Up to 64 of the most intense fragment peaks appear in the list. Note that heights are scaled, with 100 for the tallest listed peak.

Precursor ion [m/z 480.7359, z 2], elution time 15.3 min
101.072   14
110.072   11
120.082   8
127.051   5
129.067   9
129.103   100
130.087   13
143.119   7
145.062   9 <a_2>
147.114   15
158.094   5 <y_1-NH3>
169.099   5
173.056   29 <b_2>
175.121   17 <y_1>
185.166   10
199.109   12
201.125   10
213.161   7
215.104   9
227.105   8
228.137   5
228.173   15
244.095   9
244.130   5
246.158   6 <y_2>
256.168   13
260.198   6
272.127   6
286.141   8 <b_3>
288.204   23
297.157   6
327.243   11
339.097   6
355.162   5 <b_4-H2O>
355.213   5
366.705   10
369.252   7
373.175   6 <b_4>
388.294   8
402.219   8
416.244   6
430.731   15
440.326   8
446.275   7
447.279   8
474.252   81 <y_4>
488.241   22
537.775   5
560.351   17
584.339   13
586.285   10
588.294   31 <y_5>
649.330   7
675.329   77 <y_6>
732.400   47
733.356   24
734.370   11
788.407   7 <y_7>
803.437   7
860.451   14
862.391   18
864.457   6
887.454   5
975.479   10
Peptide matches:
  GDLSNPMAR (99%)
Modified residues: none | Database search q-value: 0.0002 | Protein match: Tetratricopeptide repeat protein (C3Y92_18750, A0A4P6HR07) | Residues: 71-79 | Stretches of unproven order: G1-D2, P6-M7

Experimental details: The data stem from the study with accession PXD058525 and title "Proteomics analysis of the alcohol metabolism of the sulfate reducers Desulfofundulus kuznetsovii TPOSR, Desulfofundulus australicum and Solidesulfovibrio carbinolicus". Sample details: material: cells; genotype: wild type; treatment: electron donor: ethanol; dose: 20 mM; medium: sulfate basal medium with cobalt and vitamin B12; time: mid-exponential phase. Protein digestion was performed with trypsin. Tandem mass spectra were obtained on Orbitrap Exploris 480 by means of HCD fragmentation.